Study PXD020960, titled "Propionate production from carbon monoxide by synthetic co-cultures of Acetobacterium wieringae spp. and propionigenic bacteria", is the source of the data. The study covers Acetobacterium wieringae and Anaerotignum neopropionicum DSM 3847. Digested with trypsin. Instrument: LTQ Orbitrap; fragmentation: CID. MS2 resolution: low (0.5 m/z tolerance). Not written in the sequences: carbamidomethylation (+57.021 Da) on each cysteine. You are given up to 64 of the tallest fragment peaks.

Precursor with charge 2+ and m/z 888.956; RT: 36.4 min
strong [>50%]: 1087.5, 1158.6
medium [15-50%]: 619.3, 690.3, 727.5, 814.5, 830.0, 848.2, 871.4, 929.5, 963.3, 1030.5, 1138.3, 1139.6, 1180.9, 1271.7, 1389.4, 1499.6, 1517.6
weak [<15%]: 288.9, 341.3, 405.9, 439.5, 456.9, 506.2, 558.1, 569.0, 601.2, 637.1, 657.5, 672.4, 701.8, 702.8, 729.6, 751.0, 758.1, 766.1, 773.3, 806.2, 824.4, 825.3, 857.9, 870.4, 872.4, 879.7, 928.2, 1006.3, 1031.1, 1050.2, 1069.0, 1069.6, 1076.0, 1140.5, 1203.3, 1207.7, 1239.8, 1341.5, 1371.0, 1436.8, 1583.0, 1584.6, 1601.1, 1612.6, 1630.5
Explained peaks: 727.5 -> y6, 814.5 -> y7, 929.5 -> y8, 1030.5 -> y9, 1087.5 -> y10, 1158.6 -> y11, 1271.7 -> y12, 758.1 -> y15 2+, 506.2 -> b5, 619.3 -> b6, 690.3 -> b7, 848.2 -> b9, 963.3 -> b10, 1389.4 -> b14, 1517.6 -> b15, 1630.5 -> b16, 1069.6 -> y10-H2O, 601.2 -> b6-H2O, 672.4 -> b7-H2O, 1499.6 -> b15-H2O, 1612.6 -> b16-H2O
Rank 1: DFSGVIAGTDSPELQLK
Match confidence: secure, 99%
Elemental formula: C78H125N19O28
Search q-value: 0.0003
Taxon: Anaerotignum neopropionicum